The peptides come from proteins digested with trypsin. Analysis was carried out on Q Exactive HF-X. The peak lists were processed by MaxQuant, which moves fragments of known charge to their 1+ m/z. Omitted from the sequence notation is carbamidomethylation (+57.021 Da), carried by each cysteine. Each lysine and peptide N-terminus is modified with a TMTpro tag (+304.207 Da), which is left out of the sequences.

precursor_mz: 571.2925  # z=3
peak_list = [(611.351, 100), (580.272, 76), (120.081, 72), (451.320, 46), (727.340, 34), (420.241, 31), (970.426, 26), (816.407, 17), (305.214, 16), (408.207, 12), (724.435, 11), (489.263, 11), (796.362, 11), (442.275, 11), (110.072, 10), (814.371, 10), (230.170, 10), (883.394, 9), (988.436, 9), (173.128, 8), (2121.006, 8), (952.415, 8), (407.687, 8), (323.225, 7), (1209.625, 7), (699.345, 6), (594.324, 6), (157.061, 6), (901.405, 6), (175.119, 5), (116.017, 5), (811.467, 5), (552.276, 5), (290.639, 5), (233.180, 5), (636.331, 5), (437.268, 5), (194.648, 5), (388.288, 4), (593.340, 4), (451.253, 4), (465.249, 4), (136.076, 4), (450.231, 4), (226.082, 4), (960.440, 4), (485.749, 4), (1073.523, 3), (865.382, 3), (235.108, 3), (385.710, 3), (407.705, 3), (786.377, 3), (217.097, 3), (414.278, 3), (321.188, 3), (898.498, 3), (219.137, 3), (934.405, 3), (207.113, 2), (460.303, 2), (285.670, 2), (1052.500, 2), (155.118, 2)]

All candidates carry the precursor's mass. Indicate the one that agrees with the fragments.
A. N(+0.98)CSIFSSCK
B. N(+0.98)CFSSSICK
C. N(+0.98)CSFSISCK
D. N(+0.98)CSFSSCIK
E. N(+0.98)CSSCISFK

Answer B: N(+0.98)CFSSSICK.

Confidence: high
Peak assignments: Imm-F (120.081), internal FS-CO (207.113), internal FS-H2O (217.097), internal FS (235.108), tag ion (305.214), b1 (420.241), y1 (451.320), a2 (552.276), b2 (580.272), y2-H2O (593.340), y2-NH3 (594.324), y2 (611.351), a3 (699.345), y3 (724.435), b3 (727.340), a4 (786.377), b4-H2O (796.362), y4 (811.467), b4 (814.371), b5-H2O (883.394), y5 (898.498), b5 (901.405), a6 (960.440), b6-H2O (970.426), b6 (988.436)